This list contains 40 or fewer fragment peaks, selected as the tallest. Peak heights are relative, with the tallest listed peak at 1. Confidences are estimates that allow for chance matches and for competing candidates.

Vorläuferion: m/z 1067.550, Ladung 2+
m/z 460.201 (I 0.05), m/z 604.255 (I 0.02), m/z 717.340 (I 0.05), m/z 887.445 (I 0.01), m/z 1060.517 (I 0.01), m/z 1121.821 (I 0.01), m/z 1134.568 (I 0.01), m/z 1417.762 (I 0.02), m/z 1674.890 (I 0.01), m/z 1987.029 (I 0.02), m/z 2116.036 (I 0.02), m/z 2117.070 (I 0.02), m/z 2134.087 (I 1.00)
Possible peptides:
#1 HYLDQLNHILGILGSPSQE, 0.90
Theoretical neutral mass: 2133.0855 Da; Intensity explained: 95%; Cleavages seen: 6 of 18; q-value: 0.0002
Peak annotations:
m/z 460.201 (I 0.05) (y4+), m/z 604.255 (I 0.02) (y6+), m/z 717.340 (I 0.05) (y7+), m/z 887.445 (I 0.01) (y9+), m/z 1060.517 (I 0.01) (none), m/z 1121.821 (I 0.01) (none), m/z 1134.568 (I 0.01) (b9+), m/z 1417.762 (I 0.02) (b12+), m/z 1674.890 (I 0.01) (b15+), m/z 1987.029 (I 0.02) (b18+), m/z 2116.036 (I 0.02) (none), m/z 2117.070 (I 0.02) (none), m/z 2134.087 (I 1.00) (parent+)

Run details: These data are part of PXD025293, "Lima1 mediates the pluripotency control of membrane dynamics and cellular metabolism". Source species: Mus musculus. Conditions of this sample: treatment: proximity-dependent biotinylation of Lima1 interactors; extract: anti-biotin antibody enrichment of biotinylated peptides. Protein cleavage by trypsin. The mass spectrometer used for acquisition was timsTOF Pro. The software merged each recognised isotope cluster into one peak at charge 1.